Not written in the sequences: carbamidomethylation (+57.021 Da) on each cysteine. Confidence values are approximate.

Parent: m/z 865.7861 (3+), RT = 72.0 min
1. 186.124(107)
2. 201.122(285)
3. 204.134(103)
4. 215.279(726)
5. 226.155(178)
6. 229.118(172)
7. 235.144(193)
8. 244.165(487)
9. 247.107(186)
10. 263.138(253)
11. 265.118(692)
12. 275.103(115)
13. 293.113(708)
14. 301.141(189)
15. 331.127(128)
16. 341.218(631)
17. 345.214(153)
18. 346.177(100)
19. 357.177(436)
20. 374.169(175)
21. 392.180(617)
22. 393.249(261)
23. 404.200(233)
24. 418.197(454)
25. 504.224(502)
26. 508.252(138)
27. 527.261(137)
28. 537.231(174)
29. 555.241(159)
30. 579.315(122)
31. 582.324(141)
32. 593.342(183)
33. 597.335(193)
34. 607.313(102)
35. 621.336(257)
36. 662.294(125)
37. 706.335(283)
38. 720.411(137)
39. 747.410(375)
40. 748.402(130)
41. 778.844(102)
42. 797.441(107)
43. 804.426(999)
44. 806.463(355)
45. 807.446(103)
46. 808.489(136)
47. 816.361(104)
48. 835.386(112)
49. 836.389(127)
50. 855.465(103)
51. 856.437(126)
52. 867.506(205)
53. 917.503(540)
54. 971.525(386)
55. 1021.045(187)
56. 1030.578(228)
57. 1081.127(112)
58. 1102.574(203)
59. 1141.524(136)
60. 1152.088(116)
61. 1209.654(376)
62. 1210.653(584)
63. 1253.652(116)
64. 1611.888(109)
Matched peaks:
mz,ion
226.16,y2-H2O
235.14,internal-YV-CO
244.17,y2
263.14,internal-YV
265.12,a2
275.10,b2-H2O
293.11,b2
331.13,internal-SQD
345.21,y3
357.18,internal-DQL
374.17,b3-H2O
392.18,b3
537.23,b4-H2O
555.24,b4
579.32,y5
582.32,internal-PKDQL
747.41,y7
797.44,y15-H2O++
804.43,y8
806.46,y15++
855.47,y16-NH3++
917.50,y9
971.53,y18++
1021.05,y19++
1030.58,y10
1102.57,y20++
1611.89,y15
Best match: EYVYVSQDPKDQLLLGPAYATPK
Confidence: 0.99
Elemental formula: C120H183N27O37
Error: +3.7 ppm
Intensity explained: 51%
Bond coverage: 12 of 22
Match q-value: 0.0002

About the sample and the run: Enzyme used for proteolysis: trypsin. Data were collected with HCD fragmentation on Q Exactive HF-X.